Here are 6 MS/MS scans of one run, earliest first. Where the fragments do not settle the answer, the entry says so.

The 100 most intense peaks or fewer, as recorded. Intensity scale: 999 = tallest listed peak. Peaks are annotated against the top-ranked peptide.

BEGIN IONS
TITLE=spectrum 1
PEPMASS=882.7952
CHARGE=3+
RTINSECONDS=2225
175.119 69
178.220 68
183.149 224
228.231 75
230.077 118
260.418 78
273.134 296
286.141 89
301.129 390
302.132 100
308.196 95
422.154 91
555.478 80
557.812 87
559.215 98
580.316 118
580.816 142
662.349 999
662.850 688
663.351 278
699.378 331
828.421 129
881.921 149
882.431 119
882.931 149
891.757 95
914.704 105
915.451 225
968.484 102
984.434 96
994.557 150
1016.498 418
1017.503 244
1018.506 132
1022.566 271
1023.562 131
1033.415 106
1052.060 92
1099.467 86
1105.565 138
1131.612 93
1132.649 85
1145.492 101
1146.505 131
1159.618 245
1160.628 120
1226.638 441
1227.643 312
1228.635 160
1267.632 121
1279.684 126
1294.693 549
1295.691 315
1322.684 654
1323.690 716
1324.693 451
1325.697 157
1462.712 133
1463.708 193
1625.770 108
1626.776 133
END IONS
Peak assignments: nothing assigned
Best hit: unknown

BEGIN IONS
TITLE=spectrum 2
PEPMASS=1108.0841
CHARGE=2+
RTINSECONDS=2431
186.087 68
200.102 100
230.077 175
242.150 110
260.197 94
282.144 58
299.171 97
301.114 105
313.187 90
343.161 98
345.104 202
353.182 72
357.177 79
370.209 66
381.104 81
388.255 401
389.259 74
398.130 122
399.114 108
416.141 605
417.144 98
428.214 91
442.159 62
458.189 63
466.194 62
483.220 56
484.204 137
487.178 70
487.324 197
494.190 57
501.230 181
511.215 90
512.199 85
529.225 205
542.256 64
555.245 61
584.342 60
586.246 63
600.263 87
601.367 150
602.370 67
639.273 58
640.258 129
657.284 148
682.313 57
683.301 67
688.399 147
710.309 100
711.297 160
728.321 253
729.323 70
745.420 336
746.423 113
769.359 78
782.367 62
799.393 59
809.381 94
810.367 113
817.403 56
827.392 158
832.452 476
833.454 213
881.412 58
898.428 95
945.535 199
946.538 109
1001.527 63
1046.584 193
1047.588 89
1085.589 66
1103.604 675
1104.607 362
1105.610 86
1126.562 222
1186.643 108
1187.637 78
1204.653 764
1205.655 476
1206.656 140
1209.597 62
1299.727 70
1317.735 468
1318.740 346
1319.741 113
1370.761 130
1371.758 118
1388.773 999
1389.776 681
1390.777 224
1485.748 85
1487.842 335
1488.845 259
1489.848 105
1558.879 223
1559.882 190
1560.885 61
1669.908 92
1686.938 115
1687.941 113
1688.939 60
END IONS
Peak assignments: 260.197 -> y2, 388.255 -> y4, 487.324 -> y5, 601.367 -> y6, 688.399 -> y7, 745.420 -> y8, 832.452 -> y9, 945.535 -> y10, 1046.584 -> y11, 1103.604 -> y12, 1204.653 -> y13, 1317.735 -> y14, 1388.773 -> y15, 1487.842 -> y16, 1558.879 -> y17, 1686.938 -> y18, 186.087 -> b2, 301.114 -> b3, 416.141 -> b4, 529.225 -> b5, 657.284 -> b6, 728.321 -> b7, 827.392 -> b8, 898.428 -> b9, 584.342 -> y6-NH3, 1085.589 -> y12-H2O, 1186.643 -> y13-H2O, 1299.727 -> y14-H2O, 1370.761 -> y15-H2O, 1669.908 -> y18-NH3, 398.130 -> b4-H2O, 399.114 -> b4-NH3, 511.215 -> b5-H2O, 512.199 -> b5-NH3, 639.273 -> b6-H2O, 640.258 -> b6-NH3, 710.309 -> b7-H2O, 711.297 -> b7-NH3, 809.381 -> b8-H2O, 810.367 -> b8-NH3, 501.230 -> a5, 799.393 -> a8, 200.102 -> int. QA, 230.077 -> int. NN[Deamidated], 242.150 -> int. IQ, 299.171 -> int. QAV, 313.187 -> int. IQA, 345.104 -> int. NN[Deamidated]D, 357.177 -> int. DIQ, 370.209 -> int. QAVA, 428.214 -> int. DIQA, 458.189 -> int. NN[Deamidated]DI, 389.259 -> y4+i, 417.144 -> b4+i, 602.370 -> y6+i, 729.323 -> b7+i, 746.423 -> y8+i, 833.454 -> y9+i, 946.538 -> y10+i, 1047.588 -> y11+i, 1104.607 -> y12+i, 1105.610 -> y12+2i, 1187.637 -> y13-H2O+i, 1205.655 -> y13+i, 1206.656 -> y13+2i, 1318.740 -> y14+i, 1319.741 -> y14+2i, 1371.758 -> y15-H2O+i, 1389.776 -> y15+i, 1390.777 -> y15+2i, 1488.845 -> y16+i, 1489.848 -> y16+2i, 1559.882 -> y17+i, 1560.885 -> y17+2i, 1687.941 -> y18+i, 1688.939 -> y18+2i
Best hit: ANN[Deamidated]DIQAVALTGTLSGSNVGALK
P(correct): 70%
Alternative assignments: AN[Deamidated]NDIQAVALTGTLSGSNVGALK 25%
These differ only in where the modification sits.

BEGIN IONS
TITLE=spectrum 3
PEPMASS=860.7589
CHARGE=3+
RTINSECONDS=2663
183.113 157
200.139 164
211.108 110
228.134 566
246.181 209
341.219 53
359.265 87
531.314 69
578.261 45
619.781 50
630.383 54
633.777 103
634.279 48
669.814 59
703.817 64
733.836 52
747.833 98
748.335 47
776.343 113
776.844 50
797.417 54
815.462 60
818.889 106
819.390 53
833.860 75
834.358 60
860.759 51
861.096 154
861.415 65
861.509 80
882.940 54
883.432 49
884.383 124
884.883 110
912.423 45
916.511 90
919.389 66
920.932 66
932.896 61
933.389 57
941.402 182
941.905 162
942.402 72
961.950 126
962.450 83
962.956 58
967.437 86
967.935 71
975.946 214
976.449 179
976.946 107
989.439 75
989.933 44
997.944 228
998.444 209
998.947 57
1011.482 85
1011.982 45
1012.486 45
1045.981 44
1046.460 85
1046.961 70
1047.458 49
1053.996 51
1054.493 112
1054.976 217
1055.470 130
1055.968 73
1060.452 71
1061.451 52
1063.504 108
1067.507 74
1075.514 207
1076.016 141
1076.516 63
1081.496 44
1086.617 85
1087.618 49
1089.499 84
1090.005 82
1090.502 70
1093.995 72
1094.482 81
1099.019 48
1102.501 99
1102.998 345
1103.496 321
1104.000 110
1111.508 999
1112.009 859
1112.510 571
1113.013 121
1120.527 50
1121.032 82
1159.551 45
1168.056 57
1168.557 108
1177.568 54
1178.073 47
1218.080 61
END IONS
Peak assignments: 246.181 -> y2, 359.265 -> y3, 531.314 -> y5, 630.383 -> y6, 815.462 -> y8, 916.511 -> y9, 1086.617 -> y11, 1063.504 -> y20(2+), 1120.527 -> y21(2+), 228.134 -> b2, 341.219 -> b3, 1054.493 -> y20-H2O(2+), 1168.056 -> y22-H2O(2+), 1168.557 -> y22-NH3(2+), 211.108 -> b2-NH3, 200.139 -> a2, 860.759 -> precursor(3+), 861.096 -> precursor(3+)+i, 1087.618 -> y11+i, 1121.032 -> y21(2+)+i
Best hit: LNLNTMELNGQVEGITGQVGDIVK plus a calcium ion in place of two protons (+37.947 Da), site not determined
P(correct): 90%

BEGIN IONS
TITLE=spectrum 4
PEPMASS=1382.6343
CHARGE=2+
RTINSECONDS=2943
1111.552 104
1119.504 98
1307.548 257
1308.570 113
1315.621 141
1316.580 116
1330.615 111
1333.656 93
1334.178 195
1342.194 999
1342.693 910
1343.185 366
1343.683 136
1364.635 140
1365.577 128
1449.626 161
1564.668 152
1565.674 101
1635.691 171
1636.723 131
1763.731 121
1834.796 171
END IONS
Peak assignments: 1119.504 -> y9, 1307.548 -> y11, 1449.626 -> y13, 1564.668 -> y14, 1635.691 -> y15, 1763.731 -> y16, 1834.796 -> y17, 1315.621 -> b14, 1111.552 -> b12-H2O, 1565.674 -> y14+i
Best hit: LGAAGQGDFLAQADAAGMM[Oxidation]W[Trp->Kynurenin]SWAAGYK
P(correct): 10%
Alternative assignments: LGAAGQGDFLAQADAAGMM[Oxidation]WSW[Trp->Kynurenin]AAGYK 10%; LGAAGQGDFLAQADAAGMMW[Trp->Kynurenin]SW[Oxidation]AAGYK 10%; none of these 70%
These differ only in where the modification sits.

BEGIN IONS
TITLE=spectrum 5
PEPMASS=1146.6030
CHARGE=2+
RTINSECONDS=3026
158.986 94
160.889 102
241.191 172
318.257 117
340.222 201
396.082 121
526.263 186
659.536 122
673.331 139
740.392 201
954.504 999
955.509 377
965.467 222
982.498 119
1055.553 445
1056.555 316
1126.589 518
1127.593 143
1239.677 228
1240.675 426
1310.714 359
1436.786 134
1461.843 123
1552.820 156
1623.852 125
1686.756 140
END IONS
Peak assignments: 526.263 -> y4, 673.331 -> y5, 954.504 -> y8, 1055.553 -> y9, 1126.589 -> y10, 1239.677 -> y11, 1310.714 -> y12, 1552.820 -> y14, 1623.852 -> y15, 340.222 -> b3, 740.392 -> b7, 982.498 -> b9, 965.467 -> b9-NH3, 241.191 -> a2, 955.509 -> y8+i, 1056.555 -> y9+i, 1127.593 -> y10+i
Best hit: [Acetyl]-IIASQNANQALATPALFSYTR
P(correct): 80%
Alternative assignments: none of these 20%

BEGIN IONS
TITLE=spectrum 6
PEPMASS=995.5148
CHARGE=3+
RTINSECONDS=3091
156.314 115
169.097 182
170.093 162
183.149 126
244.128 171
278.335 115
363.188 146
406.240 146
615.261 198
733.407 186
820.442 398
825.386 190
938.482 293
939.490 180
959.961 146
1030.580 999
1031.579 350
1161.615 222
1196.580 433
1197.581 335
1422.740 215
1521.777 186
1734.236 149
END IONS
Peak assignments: 363.188 -> y3, 733.407 -> y7, 820.442 -> y8, 1030.580 -> y10, 1161.615 -> y11, 1422.740 -> y13, 615.261 -> b5, 938.482 -> b8, 1196.580 -> b11, 244.128 -> y2-H2O, 169.097 -> int. PA, 939.490 -> b8+i, 1031.579 -> y10+i, 1197.581 -> b11+i
Best hit: [Acetyl]-DVDKDPLLGSNPAVVFNMPLSSGLLTDK
P(correct): 35%
Alternative assignments: none of these 65%

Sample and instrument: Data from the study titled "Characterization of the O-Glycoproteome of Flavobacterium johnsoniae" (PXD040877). This sample is of Flavobacterium johnsoniae UW101 origin. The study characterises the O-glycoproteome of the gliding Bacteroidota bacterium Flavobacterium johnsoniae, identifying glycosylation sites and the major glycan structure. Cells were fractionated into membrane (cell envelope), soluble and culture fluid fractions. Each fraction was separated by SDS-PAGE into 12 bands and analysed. Experimental condition: strain: UW101; extract: SDS-PAGE gel bands, trypsin digest. Cleavage enzyme: trypsin. Instrument = Orbitrap Fusion Lumos.